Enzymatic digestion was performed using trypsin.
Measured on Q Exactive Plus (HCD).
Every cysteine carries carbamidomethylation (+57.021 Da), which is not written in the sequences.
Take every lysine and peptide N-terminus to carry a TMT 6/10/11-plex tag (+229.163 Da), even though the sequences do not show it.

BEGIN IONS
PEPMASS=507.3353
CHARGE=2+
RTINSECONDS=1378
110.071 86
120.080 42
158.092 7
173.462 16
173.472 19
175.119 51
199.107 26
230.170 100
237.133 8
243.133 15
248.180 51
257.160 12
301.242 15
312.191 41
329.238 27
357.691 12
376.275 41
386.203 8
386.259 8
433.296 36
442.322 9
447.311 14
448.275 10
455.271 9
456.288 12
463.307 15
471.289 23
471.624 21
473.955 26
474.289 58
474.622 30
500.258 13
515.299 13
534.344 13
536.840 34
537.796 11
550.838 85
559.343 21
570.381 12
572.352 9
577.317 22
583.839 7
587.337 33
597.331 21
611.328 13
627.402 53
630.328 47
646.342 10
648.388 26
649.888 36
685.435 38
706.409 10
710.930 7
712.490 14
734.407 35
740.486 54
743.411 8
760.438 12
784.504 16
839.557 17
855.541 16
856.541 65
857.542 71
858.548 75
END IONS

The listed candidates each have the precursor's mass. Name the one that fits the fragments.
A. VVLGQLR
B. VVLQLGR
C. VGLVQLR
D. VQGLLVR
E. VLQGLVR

Candidate E. Series b and y, matched ions: 4 for A, 4 for B, 5 for C, 6 for D and 9 for E.

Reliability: firm
Peak identities: 158.092 is y1-17; 175.119 is y1; 230.170 is tag ion; 257.160 is y2-17; 301.242 is a1; 329.238 is b1; 442.322 is b2; 570.381 is b3; 572.352 is y5; 627.402 is b4; 685.435 is y6; 712.490 is a5; 740.486 is b5; 839.557 is b6